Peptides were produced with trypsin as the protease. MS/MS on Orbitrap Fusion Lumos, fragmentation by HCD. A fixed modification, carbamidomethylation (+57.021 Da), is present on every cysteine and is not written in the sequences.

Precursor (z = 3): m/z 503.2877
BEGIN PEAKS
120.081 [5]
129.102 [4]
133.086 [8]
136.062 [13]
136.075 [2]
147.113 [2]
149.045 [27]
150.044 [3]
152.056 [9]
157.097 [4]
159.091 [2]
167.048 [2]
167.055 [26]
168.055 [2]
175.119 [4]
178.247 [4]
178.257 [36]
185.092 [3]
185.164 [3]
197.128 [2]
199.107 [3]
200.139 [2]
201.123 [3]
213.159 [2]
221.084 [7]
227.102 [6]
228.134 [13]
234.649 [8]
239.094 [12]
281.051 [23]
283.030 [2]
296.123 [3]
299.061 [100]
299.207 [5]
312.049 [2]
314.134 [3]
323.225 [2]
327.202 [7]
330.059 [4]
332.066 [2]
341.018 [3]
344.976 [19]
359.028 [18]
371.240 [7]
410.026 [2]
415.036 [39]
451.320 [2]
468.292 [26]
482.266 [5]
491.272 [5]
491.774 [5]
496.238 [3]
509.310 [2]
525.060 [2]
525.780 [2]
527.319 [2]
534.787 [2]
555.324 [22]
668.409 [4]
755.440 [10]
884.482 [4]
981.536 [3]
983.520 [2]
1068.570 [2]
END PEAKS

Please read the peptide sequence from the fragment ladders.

The precursor m/z of 503.2877 at charge 3+ translates to a neutral mass of 1506.841 Da.

We read the y series from the C-terminus, starting from water plus a proton (19.018):
y1 175.119: +156.101 = R
y3 371.240: +196.121 = a gap, perhaps P + V
y4 468.292: +97.052 = P
y5 555.324: +87.032 = S
y6 668.409: +113.085 = L/I
y7 755.440: +87.031 = S
y8 884.482: +129.042 = E
y9 981.536: +97.054 = P
y10 1068.570: +87.034 = S
MH+ minus the last y ion: 439.28 = residues left unassigned

b ions: N-terminus first, starting mass one proton (1.007):
b 228.134: +227.127 = a gap, perhaps A + R, or L/I + N, or Q + V
b 327.202: +99.068 = V
b 527.319: +200.117 = a gap, perhaps L/I + S, or T + V

From b 327.202, y 1068.570 and the neutral mass: 113.08 = L/I

Partial sequence: <gap 227.127>VLSPESLSP<gap 196.121>R. Each L may be isoleucine.

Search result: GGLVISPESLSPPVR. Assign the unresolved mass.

- GGL: calculated 227.127, observed 227.127
- PV: calculated 196.121, observed 196.121
Peptide mass: 1506.841 Da (calculated).

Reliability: confident, 99%
Peak assignments: 175.119 -> y(1); 371.240 -> y(3); 468.292 -> y(4); 234.649 -> y(4)²⁺; 555.324 -> y(5); 668.409 -> y(6); 755.440 -> y(7); 884.482 -> y(8); 981.536 -> y(9); 491.272 -> y(9)²⁺; 1068.570 -> y(10); 534.787 -> y(10)²⁺; 228.134 -> b(3); 327.202 -> b(4); 527.319 -> b(6); 482.266 -> y(9)-H2O²⁺; 525.780 -> y(10)-H2O²⁺; 509.310 -> b(6)-H2O; 200.139 -> a(3); 299.207 -> a(4); 296.123 -> int. SPE-H2O; 314.134 -> int. SPE; 491.774 -> y(9)²⁺ iso1